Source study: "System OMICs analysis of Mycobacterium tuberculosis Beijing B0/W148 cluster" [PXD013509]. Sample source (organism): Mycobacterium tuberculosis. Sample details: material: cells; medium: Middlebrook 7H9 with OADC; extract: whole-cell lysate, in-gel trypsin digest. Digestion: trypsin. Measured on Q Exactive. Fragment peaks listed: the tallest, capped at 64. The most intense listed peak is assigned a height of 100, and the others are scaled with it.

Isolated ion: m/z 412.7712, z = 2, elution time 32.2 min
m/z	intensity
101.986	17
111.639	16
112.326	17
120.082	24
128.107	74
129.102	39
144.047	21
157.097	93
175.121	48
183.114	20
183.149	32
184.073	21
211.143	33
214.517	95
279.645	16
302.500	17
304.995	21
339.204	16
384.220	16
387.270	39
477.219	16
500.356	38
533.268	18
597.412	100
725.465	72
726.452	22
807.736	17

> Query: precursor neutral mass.
From (m/z − 1.00728) × 2 we get 823.528 Da.

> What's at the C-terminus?
Residue: arginine (R).

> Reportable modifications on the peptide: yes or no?
The answer is no.

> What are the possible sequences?
VGAPLVLR [very high]

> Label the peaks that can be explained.
y1 (175.121), y3 (387.270), y4 (500.356), y5 (597.412), y7 (725.465), b2 (157.097), a2 (129.102), int PL-CO (183.149), int PL (211.143), int GAPL (339.204)

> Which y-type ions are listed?
y1, y3, y4, y5 and y7.

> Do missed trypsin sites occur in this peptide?
There are none.

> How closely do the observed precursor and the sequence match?
The m/z should be 412.7713 in theory, so the error is -0.2 ppm.